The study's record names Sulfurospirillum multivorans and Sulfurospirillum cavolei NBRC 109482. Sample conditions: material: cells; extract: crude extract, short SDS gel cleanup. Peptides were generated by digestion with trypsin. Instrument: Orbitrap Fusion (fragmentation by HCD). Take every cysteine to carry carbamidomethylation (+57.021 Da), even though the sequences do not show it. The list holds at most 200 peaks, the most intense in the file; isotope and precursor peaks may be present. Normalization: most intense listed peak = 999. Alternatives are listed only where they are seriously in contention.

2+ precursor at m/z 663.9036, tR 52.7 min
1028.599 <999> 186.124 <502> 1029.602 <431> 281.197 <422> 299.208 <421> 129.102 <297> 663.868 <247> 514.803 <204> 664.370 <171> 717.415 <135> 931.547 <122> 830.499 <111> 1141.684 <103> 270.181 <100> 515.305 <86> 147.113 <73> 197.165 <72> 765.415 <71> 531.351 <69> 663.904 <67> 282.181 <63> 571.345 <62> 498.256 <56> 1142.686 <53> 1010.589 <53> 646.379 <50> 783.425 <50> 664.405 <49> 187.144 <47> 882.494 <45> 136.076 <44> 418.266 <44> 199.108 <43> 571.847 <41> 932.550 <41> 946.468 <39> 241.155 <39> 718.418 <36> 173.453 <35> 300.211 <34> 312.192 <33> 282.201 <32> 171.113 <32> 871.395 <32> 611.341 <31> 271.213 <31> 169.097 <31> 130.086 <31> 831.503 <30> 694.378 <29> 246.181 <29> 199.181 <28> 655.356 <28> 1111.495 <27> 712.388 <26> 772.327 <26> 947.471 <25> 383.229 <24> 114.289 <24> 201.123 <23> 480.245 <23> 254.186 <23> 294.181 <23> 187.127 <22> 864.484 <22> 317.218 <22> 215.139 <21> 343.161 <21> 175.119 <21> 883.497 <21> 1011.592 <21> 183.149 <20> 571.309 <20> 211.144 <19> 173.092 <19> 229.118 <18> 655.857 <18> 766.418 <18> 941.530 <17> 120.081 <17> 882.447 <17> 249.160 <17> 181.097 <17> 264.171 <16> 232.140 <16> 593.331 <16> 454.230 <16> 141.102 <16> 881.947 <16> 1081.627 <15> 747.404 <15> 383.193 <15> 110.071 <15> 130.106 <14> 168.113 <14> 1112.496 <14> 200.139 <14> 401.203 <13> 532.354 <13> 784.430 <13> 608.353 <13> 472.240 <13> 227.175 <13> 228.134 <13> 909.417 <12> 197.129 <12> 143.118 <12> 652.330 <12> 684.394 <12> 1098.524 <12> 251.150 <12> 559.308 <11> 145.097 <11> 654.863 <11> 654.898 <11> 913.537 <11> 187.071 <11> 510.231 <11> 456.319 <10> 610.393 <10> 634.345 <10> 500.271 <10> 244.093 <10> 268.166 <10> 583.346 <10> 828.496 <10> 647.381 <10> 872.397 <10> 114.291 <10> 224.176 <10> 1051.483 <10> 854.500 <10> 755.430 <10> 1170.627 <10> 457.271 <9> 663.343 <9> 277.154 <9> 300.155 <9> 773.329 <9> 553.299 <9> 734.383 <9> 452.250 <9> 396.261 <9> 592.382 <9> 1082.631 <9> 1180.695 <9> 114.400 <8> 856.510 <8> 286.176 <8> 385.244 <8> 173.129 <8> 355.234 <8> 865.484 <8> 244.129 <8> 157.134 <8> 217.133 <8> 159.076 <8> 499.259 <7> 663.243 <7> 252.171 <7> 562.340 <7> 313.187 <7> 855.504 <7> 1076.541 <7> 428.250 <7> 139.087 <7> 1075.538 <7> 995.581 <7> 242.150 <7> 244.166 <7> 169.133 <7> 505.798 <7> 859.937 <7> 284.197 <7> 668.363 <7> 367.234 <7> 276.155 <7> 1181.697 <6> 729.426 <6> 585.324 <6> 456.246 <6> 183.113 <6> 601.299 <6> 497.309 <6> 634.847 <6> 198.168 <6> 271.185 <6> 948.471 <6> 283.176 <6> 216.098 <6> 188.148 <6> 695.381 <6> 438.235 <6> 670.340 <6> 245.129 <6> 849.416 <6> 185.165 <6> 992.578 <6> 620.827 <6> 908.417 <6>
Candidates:
* GKLPTIADLTAVK - 99%
Molecular formula: C60H107N15O18; Monoisotopic mass: 1325.7919 Da; Precursor mass error: +0.6 ppm; Matched intensity: 71%; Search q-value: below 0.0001; Protein: NH(3)-dependent NAD(+) synthetase (nadE, A0AA86AMJ9); Protein positions: 243-255; Precursor neutral mass: 1325.793 Da
What each peak is: {"129.102": "y1-H2O+", "130.086": "y1-NH3+", "130.106": "y1-H2O+ isotope", "143.118": "internal AV-CO", "145.097": "internal TA-CO", "147.113": "y1+", "159.076": "internal AD-CO", "168.113": "b2-H2O+", "169.097": "b2-NH3+", "171.113": "internal AV", "173.092": "internal TA", "181.097": "internal PT-H2O", "183.149": "internal LP-CO", "186.124": "b2+", "187.071": "internal AD", "187.127": "b2+ isotope", "187.144": "internal TI-CO", "188.148": "internal TI-CO isotope", "197.129": "internal TI-H2O", "199.108": "internal PT", "201.123": "internal DL-CO", "211.144": "internal LP", "215.139": "internal TI", "229.118": "internal DL", "246.181": "y2+", "268.166": "internal TIA-H2O", "271.213": "a3+", "281.197": "b3-H2O+", "282.181": "b3-NH3+", "282.201": "b3-H2O+ isotope", "286.176": "internal TIA", "294.181": "internal LPT-H2O", "299.208": "b3+", "300.155": "internal IAD", "300.211": "b3+ isotope", "312.192": "internal LPT", "317.218": "y3+", "383.229": "internal PTIA", "385.244": "internal LTAV", "396.261": "b4+", "401.203": "internal TIAD", "418.266": "y4+", "457.271": "y9-H2O++", "497.309": "b5+", "498.256": "internal PTIAD", "499.259": "internal PTIAD isotope", "505.798": "b10++", "514.803": "y10++", "515.305": "y10++ isotope", "531.351": "y5+", "532.354": "y5+ isotope", "562.340": "y11-H2O++", "571.345": "y11++", "571.847": "y11++ isotope", "592.382": "b6-H2O+", "610.393": "b6+", "611.341": "internal PTIADL", "646.379": "y6+", "647.381": "y6+ isotope", "654.898": "precursor-H2O++", "663.904": "precursor++", "664.405": "precursor++ isotope", "717.415": "y7+", "718.418": "y7+ isotope", "830.499": "y8+", "831.503": "y8+ isotope", "913.537": "y9-H2O+", "931.547": "y9+", "932.550": "y9+ isotope", "992.578": "b10-H2O+", "1010.589": "b10+", "1011.592": "b10+ isotope", "1028.599": "y10+", "1029.602": "y10+ isotope", "1081.627": "b11+", "1082.631": "b11+ isotope", "1141.684": "y11+", "1142.686": "y11+ isotope", "1180.695": "b12+", "1181.697": "b12+ isotope"}